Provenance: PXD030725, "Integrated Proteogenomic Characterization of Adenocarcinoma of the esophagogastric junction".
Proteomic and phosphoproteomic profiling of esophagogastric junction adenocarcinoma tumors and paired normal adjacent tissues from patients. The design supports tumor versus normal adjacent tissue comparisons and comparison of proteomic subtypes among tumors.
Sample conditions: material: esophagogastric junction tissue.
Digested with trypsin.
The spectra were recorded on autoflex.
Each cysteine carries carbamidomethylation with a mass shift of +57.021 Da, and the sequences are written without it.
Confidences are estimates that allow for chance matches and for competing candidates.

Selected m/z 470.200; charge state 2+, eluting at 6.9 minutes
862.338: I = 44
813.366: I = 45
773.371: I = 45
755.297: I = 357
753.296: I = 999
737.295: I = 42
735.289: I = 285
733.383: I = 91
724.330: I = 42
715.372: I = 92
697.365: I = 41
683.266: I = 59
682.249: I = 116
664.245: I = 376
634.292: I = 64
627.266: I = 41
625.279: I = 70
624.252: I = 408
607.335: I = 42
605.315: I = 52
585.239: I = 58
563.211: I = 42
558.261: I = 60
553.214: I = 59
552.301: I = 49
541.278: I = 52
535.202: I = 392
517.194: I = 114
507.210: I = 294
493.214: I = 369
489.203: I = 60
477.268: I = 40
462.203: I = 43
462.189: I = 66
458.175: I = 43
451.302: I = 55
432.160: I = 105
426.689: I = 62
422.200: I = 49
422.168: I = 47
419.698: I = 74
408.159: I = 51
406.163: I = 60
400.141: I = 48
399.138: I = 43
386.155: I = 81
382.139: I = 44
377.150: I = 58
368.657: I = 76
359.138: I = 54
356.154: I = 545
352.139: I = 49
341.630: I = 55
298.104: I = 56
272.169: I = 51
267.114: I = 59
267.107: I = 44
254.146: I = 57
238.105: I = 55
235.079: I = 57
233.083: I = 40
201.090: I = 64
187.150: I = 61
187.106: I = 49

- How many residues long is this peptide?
  It has 8 residues.

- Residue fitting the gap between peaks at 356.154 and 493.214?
  Between the peaks lies a gap of 137.060, matching histidine (H), for which the residue mass is 137.059.

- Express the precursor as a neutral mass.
  The value is 938.385 Da, the product of (m/z − 1.00728) and 2.

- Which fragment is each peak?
  b2 (187.106), y4-18^2+ (238.105), internal HE (267.107), y3 (356.154), y6^2+ (377.150), internal MHH (406.163), y7^2+ (426.689), y4 (493.214), internal EMHH (535.202), y5 (624.252), y6-18 (735.289), y6 (753.296)

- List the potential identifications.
  * SVEMHHEA: 99%

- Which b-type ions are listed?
  b2.